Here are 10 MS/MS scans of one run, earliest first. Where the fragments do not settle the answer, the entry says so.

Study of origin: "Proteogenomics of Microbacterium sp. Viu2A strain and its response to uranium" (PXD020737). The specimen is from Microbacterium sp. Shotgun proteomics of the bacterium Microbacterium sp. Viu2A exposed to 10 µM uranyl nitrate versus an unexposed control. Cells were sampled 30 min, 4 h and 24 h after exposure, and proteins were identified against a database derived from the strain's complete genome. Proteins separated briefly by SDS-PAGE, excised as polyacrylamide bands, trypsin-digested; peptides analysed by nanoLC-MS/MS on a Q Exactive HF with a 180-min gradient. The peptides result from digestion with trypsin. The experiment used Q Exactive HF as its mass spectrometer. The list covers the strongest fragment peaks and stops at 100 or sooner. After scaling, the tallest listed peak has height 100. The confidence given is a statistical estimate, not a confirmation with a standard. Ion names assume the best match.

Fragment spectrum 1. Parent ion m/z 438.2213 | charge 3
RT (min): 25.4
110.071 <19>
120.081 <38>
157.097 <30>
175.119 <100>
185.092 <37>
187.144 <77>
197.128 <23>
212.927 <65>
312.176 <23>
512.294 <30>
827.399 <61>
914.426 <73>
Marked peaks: 110.071 -> Imm-H; 157.097 -> int. SP-CO; 175.119 -> y1; 185.092 -> int. SP; 187.144 -> a2; 197.128 -> b2-H2O; 312.176 -> y2; 512.294 -> y4; 827.399 -> y7; 914.426 -> y8
Potential peptides: {"LTSPSGEESLHR": "90%"}
PTMs: none
Theoretical neutral mass: 1311.6419 Da
Share of listed intensity explained: 82%

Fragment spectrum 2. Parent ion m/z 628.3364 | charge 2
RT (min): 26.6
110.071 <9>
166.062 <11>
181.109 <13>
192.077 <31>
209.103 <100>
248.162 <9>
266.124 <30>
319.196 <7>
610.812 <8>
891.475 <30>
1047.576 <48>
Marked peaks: 110.071 -> Imm-H; 181.109 -> a2; 209.103 -> b2; 248.162 -> y2; 266.124 -> b3; 319.196 -> y3; 891.475 -> y9; 1047.576 -> y11
Potential peptides: {"AHGVTLTDAAATK": "90%"}
PTMs: none
Theoretical neutral mass: 1254.6568 Da
Share of listed intensity explained: 83%

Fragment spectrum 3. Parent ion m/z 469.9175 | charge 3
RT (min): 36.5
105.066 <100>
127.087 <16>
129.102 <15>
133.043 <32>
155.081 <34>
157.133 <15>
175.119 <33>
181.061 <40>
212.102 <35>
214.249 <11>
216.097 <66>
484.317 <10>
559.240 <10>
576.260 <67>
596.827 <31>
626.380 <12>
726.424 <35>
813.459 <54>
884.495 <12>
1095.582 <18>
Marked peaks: 175.119 -> y1; 212.102 -> int. PGG; 216.097 -> b2; 596.827 -> y12(2+); 726.424 -> y6; 813.459 -> y7; 884.495 -> y8; 1095.582 -> y11
Potential peptides: {"SQPGGPASSTLHLR": "90%"}
PTMs: none
Theoretical neutral mass: 1406.7266 Da
Share of listed intensity explained: 44%

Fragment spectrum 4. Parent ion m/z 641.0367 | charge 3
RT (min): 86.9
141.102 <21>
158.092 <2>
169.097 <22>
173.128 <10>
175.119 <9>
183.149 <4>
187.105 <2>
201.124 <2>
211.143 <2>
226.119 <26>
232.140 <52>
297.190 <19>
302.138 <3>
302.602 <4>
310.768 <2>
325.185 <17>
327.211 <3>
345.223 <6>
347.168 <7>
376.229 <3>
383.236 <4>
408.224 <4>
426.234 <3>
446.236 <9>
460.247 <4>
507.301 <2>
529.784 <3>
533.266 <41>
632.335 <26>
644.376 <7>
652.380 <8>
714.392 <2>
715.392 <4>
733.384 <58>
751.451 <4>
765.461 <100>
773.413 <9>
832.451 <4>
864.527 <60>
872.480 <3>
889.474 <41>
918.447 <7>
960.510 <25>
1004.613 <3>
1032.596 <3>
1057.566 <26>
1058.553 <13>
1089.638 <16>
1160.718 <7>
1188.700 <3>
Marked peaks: 141.102 -> int. PA-CO; 158.092 -> y1-NH3; 169.097 -> int. PA; 173.128 -> int. VT-CO; 175.119 -> y1; 183.149 -> int. LP-CO; 201.124 -> int. VT; 211.143 -> int. LP; 226.119 -> int. PAG; 232.140 -> y2; 325.185 -> int. VPAG; 327.211 -> b3; 347.168 -> y3; 383.236 -> b7(2+); 426.234 -> int. PAGVT; 446.236 -> y4; 533.266 -> y5; 632.335 -> y6; 733.384 -> y7; 765.461 -> b7; 832.451 -> y8; 864.527 -> b8; 889.474 -> y9; 960.510 -> y10; 1057.566 -> y11; 1089.638 -> b11; 1160.718 -> a12; 1188.700 -> b12
Potential peptides: {"IGRLPIDVPAGVTVSVDGR": "99%"}
PTMs: none
Theoretical neutral mass: 1920.0793 Da
Share of listed intensity explained: 84%

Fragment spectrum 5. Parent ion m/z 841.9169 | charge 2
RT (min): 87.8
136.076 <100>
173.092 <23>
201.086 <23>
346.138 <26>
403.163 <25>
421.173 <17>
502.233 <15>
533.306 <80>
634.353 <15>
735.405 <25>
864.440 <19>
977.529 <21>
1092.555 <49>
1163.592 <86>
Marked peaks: 136.076 -> Imm-Y; 173.092 -> a2; 201.086 -> b2; 346.138 -> b3-H2O; 403.163 -> b4-H2O; 421.173 -> b4; 502.233 -> b5-H2O; 533.306 -> y5; 634.353 -> y6; 735.405 -> y7; 864.440 -> y8; 977.529 -> y9; 1092.555 -> y10; 1163.592 -> y11
Potential peptides: {"EAYGVADLETTPFAAK": "99%"}
PTMs: none
Theoretical neutral mass: 1681.8199 Da
Share of listed intensity explained: 100%

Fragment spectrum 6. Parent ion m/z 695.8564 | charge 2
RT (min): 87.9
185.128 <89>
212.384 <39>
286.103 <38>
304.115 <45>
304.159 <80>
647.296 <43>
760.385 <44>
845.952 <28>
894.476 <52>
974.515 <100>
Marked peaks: 286.103 -> b3-H2O; 304.115 -> b3; 304.159 -> y2; 647.296 -> y5; 760.385 -> y6; 974.515 -> y8
Potential peptides: {"SDTITLIDLDER": "90%"}
PTMs: none
Theoretical neutral mass: 1389.6987 Da
Share of listed intensity explained: 63%

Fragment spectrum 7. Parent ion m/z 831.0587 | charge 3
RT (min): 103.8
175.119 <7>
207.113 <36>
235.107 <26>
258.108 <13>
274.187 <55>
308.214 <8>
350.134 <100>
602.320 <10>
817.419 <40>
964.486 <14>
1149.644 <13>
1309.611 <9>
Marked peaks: 175.119 -> y1; 207.113 -> a2; 235.107 -> b2; 274.187 -> y2; 350.134 -> b3; 602.320 -> y5; 817.419 -> y7; 964.486 -> y8; 1309.611 -> y11
Potential peptides: {"SFDVPPPVLDDESEFSQVNDVR": "90%"}
PTMs: none
Theoretical neutral mass: 2490.1551 Da
Share of listed intensity explained: 90%

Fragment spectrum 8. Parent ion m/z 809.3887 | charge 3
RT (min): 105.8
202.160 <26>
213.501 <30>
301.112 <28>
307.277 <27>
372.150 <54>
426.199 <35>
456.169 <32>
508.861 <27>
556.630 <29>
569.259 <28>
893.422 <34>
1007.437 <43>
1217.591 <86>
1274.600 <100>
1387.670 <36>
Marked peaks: 301.112 -> b3; 372.150 -> b4; 456.169 -> int. PNED; 1007.437 -> y8; 1217.591 -> y10; 1274.600 -> y11; 1387.670 -> y12
Potential peptides: {"GENAVPNEDLIGPIDSSDEWIR": "90%"}
PTMs: none
Theoretical neutral mass: 2425.1397 Da
Share of listed intensity explained: 62%

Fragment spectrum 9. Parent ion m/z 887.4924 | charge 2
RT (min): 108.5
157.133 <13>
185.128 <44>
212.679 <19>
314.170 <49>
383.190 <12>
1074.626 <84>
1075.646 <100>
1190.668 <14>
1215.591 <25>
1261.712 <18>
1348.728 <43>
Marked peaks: 157.133 -> a2; 185.128 -> b2; 314.170 -> b3; 1074.626 -> y10
Potential peptides: {"LAELSADPTASFVLIAR": "60%"}

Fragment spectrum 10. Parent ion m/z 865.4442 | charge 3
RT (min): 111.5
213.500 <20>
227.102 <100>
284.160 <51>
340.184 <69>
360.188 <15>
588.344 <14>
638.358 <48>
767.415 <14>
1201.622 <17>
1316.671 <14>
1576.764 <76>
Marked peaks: 227.102 -> int. PE; 284.160 -> b3-H2O; 340.184 -> int. LPE; 638.358 -> y6; 767.415 -> y7; 1201.622 -> y11; 1316.671 -> y12; 1576.764 -> y14
Potential peptides: {"STLYTLPELPYDYSALEPHISGK": "60%"}